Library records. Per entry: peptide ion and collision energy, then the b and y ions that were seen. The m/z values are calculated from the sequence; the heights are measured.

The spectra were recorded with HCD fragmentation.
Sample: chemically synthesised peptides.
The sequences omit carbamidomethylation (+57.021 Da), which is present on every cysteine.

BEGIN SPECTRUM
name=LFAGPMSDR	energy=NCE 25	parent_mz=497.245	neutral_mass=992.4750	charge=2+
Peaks
733.330=1000 = y7
261.160=428 = b2
662.293=393 = y6
605.271=211 = y5
880.398=147 = y8
303.139=88 = y5(2+)
332.197=81 = b3
440.703=54 = y8(2+)
389.218=48 = b4
367.169=47 = y7(2+)
175.119=43 = y1
331.650=15 = y6(2+)
377.178=13 = y3
END SPECTRUM

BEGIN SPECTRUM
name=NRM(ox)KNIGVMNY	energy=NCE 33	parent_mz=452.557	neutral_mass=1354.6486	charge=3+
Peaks
182.081=1000 = y1
465.253=397 = b8(2+)
415.719=180 = b7(2+)
387.208=133 = b6(2+)
660.325=114 = b5
773.409=101 = b6
546.282=81 = b4
330.666=80 = b5(2+)
296.124=70 = y2
271.151=70 = b2
530.773=52 = b9(2+)
418.187=52 = b3
587.795=43 = b10(2+)
END SPECTRUM

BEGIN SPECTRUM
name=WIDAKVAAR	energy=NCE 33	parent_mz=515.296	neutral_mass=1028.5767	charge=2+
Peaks
730.421=1000 = y7
615.394=230 = y6
416.262=219 = y4
843.505=192 = y8
422.256=133 = y8(2+)
544.357=128 = y5
365.714=125 = y7(2+)
317.193=91 = y3
175.119=83 = y1
300.171=74 = b2
308.200=58 = y6(2+)
415.198=51 = b3
713.398=45 = b6
272.682=18 = y5(2+)
486.235=17 = b4
246.156=14 = y2
END SPECTRUM

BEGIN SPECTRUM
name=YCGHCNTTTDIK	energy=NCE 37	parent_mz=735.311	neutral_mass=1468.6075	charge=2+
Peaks
147.113=1000 = y1
260.197=793 = y2
678.212=307 = b5
952.440=291 = y8
1210.425=281 = b10
518.182=215 = b4
653.779=197 = y11(2+)
792.255=186 = b6
545.253=176 = y9(2+)
476.271=175 = y4
792.410=166 = y7
678.367=157 = y6
375.224=155 = y3
1146.521=146 = y10
893.303=141 = b7
END SPECTRUM

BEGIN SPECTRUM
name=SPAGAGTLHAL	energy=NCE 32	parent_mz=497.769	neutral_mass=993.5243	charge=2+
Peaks
185.092=1000 = b2
739.410=971 = y8
810.447=943 = y9
454.253=881 = y10(2+)
340.198=579 = y3
256.129=417 = b3
611.351=394 = y6
396.704=369 = b9(2+)
682.388=225 = y7
313.151=205 = b4
384.188=128 = b5
432.222=122 = b10(2+)
655.341=120 = b8
203.139=109 = y2
554.330=65 = y5
132.102=53 = y1
542.257=43 = b7
907.500=37 = y10
405.727=14 = y9(2+)
END SPECTRUM

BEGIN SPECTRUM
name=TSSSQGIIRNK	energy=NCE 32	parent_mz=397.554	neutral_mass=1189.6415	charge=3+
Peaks
700.446=1000 = y6
530.341=547 = y4
417.257=260 = y3
189.087=218 = b2
828.505=184 = y7
458.272=183 = y8(2+)
643.425=165 = y5
147.113=151 = y1
501.788=123 = y9(2+)
545.304=98 = y10(2+)
915.537=81 = y8
414.756=63 = y7(2+)
261.156=62 = y2
350.727=48 = y6(2+)
265.674=28 = y4(2+)
209.132=13 = y3(2+)
END SPECTRUM

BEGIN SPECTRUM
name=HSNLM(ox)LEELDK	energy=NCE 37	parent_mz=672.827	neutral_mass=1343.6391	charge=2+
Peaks
262.140=1000 = y2
225.098=995 = b2
147.113=791 = y1
599.261=488 = b5
375.224=457 = y3
452.225=427 = b4
504.266=367 = y4
339.141=348 = b3
712.345=240 = b6
970.430=236 = b8
841.387=211 = b7
633.309=204 = y5
746.393=197 = y6
300.134=176 = b5(2+)
1207.588=82 = y10
893.428=69 = y7
356.676=56 = b6(2+)
1120.555=53 = y9
1006.513=43 = y8
1083.514=21 = b9
1198.541=17 = b10
END SPECTRUM

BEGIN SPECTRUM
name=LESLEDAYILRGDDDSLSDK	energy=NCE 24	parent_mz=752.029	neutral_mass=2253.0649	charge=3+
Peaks
1006.476=1000 = y18(2+)
906.418=331 = y16(2+)
243.134=328 = b2
841.897=174 = y15(2+)
962.960=140 = y17(2+)
1070.998=115 = y19(2+)
784.384=107 = y14(2+)
330.166=95 = b3
748.865=70 = y13(2+)
664.315=49 = y6
147.113=30 = y1
667.333=27 = y12(2+)
549.288=27 = y5
349.172=22 = y3
1054.487=19 = b19(2+)
610.791=15 = y11(2+)
554.249=14 = y10(2+)
572.293=10 = b5
262.140=10 = y2
443.250=9 = b4
END SPECTRUM

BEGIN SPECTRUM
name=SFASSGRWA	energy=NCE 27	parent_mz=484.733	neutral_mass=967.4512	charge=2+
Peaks
734.358=1000 = y7
663.321=552 = y6
235.108=459 = b2
576.289=194 = y5
306.145=104 = b3
489.257=94 = y4
693.331=15 = b7
393.177=14 = b4
441.217=9 = y8(2+)
276.134=8 = y2
332.164=7 = y6(2+)
367.683=5 = y7(2+)
881.426=5 = y8
347.169=2 = b7(2+)
288.648=2 = y5(2+)
END SPECTRUM

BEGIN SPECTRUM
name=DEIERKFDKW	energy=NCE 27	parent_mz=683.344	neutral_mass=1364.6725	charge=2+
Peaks
581.299=1000 = b9(2+)
1033.495=302 = b8
625.830=202 = y9(2+)
333.192=117 = y2
918.468=87 = b7
517.251=84 = b8(2+)
561.309=80 = y8(2+)
245.077=65 = b2
771.400=61 = b6
1008.526=46 = y7
1161.590=44 = b9
879.484=37 = y6
448.219=37 = y3
205.097=30 = y1
440.245=24 = y6(2+)
723.382=21 = y5
595.287=21 = y4
1121.610=21 = y8
643.305=18 = b5
END SPECTRUM

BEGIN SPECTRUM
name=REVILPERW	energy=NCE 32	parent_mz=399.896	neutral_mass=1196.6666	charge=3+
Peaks
587.294=1000 = y4
498.303=896 = b4
385.219=481 = b3
490.241=176 = y3
286.151=153 = b2
294.150=152 = y4(2+)
361.198=90 = y2
205.097=81 = y1
700.378=74 = y5
611.388=64 = b5
END SPECTRUM